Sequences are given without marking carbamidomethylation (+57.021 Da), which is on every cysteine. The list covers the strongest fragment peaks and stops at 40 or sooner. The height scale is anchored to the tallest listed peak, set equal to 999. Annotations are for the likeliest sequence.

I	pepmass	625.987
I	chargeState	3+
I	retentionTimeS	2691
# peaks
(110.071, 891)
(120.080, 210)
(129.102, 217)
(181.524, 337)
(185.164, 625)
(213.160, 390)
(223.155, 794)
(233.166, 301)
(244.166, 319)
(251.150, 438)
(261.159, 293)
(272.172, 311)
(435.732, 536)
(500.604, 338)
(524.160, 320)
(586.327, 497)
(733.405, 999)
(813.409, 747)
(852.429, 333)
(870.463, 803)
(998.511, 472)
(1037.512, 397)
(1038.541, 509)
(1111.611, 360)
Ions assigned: y2 +PR at 272.172, y5 +SNI at 586.327, y6 +F at 733.405, y7 +H at 870.463, y7++ at 435.732, y8 +Q at 998.511, y9 +L at 1111.611, y13++ at 813.409, b2 +HI at 251.150, a2 at 223.155, H immonium at 110.071, F immonium at 120.080
Proposed peptide: HIEEQQLQHFSNIPR
Certainty: almost certain
PTMs: none
Formula: C82H126N26O25
Theoretical neutral mass: 1874.9387 Da
Share of listed intensity explained: 62%
Precursor neutral mass: 1874.939 Da
Order taken from the database: H1-I2, E3-Q6, S11-I13, P14-R15

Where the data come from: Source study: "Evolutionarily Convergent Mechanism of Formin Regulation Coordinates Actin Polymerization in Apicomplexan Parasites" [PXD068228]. In terms of species, the sample is from Toxoplasma gondii ME49. Experimental condition: strain: ME49; extract: in-gel tryptic digest. enzyme=trypsin. Measurements were performed with Orbitrap Eclipse as the instrument.